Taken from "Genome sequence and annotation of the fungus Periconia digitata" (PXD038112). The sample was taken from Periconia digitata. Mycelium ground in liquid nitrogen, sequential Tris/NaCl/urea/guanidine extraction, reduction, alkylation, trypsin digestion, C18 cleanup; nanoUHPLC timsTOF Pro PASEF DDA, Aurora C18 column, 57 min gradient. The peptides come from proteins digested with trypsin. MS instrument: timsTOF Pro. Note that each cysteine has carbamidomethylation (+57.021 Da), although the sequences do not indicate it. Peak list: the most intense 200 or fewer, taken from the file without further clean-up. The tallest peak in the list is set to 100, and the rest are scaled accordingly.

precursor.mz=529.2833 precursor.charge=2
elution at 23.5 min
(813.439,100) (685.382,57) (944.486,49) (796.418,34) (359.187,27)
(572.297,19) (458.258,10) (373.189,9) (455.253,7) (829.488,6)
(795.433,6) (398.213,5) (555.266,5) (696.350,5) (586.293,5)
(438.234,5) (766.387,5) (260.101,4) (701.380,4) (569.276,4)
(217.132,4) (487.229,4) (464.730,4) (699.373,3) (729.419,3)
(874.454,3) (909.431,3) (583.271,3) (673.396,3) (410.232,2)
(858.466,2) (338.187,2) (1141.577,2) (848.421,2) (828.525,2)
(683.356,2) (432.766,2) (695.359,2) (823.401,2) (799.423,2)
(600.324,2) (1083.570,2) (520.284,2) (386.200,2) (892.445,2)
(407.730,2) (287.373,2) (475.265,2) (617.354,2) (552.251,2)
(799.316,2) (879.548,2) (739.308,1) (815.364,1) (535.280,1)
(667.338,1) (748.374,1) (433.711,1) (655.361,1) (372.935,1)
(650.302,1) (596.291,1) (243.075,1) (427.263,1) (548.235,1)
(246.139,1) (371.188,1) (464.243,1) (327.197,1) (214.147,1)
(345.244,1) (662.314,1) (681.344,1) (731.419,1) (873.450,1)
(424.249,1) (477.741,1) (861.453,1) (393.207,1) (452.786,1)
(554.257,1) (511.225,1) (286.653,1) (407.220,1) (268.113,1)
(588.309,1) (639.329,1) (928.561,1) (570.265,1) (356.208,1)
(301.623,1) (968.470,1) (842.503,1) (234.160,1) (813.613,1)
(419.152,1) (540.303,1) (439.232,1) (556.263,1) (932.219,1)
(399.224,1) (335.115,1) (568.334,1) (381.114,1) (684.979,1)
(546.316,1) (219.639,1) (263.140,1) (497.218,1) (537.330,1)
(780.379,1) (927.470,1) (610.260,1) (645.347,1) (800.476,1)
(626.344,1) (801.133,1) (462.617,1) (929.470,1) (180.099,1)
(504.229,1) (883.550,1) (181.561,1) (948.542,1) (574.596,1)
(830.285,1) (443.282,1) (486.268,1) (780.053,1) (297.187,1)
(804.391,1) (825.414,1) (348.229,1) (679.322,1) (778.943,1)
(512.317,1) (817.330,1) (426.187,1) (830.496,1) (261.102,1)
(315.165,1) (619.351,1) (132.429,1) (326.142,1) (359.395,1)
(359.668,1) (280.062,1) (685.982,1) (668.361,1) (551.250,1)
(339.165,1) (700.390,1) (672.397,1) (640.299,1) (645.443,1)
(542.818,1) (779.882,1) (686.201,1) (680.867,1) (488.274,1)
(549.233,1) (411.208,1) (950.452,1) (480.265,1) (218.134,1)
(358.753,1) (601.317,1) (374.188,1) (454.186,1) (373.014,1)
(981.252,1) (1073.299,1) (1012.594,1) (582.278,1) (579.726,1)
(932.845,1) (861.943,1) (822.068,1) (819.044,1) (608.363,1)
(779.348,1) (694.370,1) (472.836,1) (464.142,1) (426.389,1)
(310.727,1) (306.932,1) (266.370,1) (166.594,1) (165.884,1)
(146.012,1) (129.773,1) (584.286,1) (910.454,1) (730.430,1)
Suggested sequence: LMQINVPDK
Estimated probability: 0.99
Molecular formula: C46H80N12O14S
Calculated mass: 1056.5638 Da
Precursor error: -11.1 ppm
Intensity explained: 64%
Bond coverage: 6 of 8
From protein: Superoxide dismutase copper/zinc binding domain-containing protein (PDIGIT_LOCUS5991, A0A9W4XIK0)
Protein positions: 153-161
Observed mass: 1056.552 Da
Residues whose order the peaks leave open: P7-K9
Annotation: 217.132 -> a(2), 218.134 -> a(2) 13C, 286.653 -> y(5)++, 327.197 -> int. INV, 359.187 -> y(3), 373.189 -> b(3), 398.213 -> y(7)-H2O++, 407.220 -> y(7)++, 424.249 -> int. INVP, 458.258 -> y(4), 464.243 -> y(8)-NH3++, 486.268 -> b(4), 487.229 -> int. MQIN, 520.284 -> precursor-H2O++, 555.266 -> y(5)-NH3, 572.297 -> y(5), 600.324 -> b(5), 668.361 -> y(6)-NH3, 685.382 -> y(6), 699.373 -> b(6), 795.433 -> y(7)-H2O, 796.418 -> y(7)-NH3, 813.439 -> y(7), 927.470 -> y(8)-NH3, 944.486 -> y(8)